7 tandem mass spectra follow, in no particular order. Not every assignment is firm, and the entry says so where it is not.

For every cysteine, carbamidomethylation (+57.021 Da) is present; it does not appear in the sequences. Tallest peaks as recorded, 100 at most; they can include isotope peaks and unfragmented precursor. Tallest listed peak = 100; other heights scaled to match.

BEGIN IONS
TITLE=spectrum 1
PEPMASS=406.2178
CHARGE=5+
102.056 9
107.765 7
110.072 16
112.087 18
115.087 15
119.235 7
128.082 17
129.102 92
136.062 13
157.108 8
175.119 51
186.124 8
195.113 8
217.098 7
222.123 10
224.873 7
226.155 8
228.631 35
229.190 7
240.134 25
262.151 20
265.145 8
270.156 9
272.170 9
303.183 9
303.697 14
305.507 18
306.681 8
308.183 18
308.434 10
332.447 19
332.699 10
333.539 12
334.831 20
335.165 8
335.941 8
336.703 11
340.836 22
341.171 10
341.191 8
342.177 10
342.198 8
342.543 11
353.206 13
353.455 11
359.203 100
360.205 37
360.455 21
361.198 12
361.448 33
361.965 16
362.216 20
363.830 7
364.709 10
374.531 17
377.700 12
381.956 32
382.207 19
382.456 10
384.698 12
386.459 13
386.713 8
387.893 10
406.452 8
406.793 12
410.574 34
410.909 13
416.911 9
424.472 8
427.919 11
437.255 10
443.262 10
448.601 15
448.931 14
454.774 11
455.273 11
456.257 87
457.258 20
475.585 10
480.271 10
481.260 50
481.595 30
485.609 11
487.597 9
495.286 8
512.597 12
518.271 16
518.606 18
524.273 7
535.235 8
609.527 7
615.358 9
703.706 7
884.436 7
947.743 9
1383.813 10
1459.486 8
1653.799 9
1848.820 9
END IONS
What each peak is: no ion series assigned
Candidate sequences: unknown

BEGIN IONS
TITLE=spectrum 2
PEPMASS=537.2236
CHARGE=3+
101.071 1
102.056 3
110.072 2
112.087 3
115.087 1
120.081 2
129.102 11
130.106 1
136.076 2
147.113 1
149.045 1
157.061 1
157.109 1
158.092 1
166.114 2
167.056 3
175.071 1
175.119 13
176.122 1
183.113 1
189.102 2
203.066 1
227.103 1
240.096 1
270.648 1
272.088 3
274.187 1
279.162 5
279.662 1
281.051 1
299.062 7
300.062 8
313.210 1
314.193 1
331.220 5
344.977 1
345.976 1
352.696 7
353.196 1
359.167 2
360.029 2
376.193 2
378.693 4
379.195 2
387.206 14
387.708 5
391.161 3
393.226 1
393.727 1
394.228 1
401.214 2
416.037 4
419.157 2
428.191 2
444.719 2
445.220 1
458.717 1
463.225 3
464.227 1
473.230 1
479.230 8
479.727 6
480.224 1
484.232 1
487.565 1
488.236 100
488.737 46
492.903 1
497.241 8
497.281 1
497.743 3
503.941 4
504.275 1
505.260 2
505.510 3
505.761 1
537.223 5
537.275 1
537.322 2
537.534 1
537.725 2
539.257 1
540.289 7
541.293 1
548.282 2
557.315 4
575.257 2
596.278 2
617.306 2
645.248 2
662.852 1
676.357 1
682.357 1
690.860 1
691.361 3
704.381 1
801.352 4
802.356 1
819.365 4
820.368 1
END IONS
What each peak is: no ion series assigned
Candidate sequences: no reliable match

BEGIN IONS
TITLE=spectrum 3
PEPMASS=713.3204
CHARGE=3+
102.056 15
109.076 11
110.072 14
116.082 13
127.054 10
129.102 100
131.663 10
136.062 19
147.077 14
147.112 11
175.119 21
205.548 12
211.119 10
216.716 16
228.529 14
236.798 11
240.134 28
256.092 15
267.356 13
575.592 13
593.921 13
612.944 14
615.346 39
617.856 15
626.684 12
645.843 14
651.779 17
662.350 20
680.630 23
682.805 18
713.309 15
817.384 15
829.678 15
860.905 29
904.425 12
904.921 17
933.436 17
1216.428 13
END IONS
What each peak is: no ion series assigned
Candidate sequences: unknown

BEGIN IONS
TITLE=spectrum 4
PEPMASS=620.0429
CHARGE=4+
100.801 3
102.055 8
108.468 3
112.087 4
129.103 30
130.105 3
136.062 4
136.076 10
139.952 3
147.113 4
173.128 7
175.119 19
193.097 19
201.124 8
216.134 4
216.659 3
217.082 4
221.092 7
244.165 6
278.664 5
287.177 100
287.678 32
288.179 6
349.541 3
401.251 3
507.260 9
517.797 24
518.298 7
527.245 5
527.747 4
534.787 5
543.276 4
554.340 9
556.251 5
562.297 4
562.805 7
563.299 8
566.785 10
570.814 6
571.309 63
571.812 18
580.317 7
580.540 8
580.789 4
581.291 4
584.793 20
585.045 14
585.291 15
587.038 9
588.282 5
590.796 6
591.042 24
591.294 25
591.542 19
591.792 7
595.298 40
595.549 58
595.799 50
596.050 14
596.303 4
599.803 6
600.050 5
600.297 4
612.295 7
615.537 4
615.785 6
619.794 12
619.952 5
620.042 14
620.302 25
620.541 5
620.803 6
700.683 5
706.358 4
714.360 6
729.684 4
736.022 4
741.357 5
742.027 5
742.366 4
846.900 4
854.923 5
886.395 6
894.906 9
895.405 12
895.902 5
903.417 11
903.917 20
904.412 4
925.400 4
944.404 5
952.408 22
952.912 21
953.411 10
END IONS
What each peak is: no ion series assigned
Candidate sequences: not identified

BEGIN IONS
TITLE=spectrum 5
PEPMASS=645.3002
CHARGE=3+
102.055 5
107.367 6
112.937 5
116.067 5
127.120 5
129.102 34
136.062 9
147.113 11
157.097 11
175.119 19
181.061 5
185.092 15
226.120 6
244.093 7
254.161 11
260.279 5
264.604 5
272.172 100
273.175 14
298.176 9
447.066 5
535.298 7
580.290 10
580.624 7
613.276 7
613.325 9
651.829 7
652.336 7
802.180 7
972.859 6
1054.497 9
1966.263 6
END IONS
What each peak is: no ion series assigned
Candidate sequences: unassigned

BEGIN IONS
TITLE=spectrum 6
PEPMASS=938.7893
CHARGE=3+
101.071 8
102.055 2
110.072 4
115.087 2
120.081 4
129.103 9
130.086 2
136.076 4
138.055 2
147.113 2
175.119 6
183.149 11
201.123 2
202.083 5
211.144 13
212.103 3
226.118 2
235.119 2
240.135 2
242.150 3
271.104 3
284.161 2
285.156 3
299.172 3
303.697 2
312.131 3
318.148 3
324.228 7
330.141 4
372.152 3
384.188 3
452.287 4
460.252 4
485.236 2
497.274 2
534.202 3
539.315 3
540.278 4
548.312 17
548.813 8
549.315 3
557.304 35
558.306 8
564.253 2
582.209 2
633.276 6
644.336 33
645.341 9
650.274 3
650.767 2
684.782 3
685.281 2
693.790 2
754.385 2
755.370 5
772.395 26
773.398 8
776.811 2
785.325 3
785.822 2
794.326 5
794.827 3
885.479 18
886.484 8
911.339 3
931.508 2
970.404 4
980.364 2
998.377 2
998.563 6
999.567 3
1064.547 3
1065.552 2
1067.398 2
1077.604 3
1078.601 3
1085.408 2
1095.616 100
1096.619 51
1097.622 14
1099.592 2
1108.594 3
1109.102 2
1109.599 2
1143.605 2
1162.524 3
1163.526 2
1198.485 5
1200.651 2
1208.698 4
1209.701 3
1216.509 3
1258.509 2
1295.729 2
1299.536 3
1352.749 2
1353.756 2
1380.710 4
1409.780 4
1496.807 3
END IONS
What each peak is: no ion series assigned
Candidate sequences: no confident match

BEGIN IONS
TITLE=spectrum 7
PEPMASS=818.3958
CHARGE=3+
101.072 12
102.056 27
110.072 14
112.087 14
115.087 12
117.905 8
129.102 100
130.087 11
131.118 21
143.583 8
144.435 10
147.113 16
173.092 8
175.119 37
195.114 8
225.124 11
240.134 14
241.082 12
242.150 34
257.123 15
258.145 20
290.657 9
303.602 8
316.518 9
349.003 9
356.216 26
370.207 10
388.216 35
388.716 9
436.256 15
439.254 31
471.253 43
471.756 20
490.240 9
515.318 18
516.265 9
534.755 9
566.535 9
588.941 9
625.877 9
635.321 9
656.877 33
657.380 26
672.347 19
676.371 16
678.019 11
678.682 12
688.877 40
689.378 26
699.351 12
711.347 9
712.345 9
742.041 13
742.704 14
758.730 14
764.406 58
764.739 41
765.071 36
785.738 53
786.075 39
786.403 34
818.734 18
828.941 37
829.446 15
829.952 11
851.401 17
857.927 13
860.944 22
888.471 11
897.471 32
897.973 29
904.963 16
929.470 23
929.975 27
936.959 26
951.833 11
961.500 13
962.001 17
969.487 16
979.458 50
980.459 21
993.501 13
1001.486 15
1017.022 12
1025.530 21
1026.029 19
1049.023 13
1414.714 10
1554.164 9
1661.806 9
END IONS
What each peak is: no ion series assigned
Candidate sequences: not identified

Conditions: The sample under study is from Homo sapiens. The study examines the signalling pathways downstream of the mammalian 3' end processing factor CFIm. Human cell lines with siRNA knockdown or stable overexpression of CFIm25 (NUDT21) or CFIm68 (CPSF6) were profiled by multi-omics, including TMT-labelled proteome and phosphoproteome analysis. These runs are phosphopeptide-enriched TMT pools that each combine several conditions. Acquisition instrument: Q Exactive HF.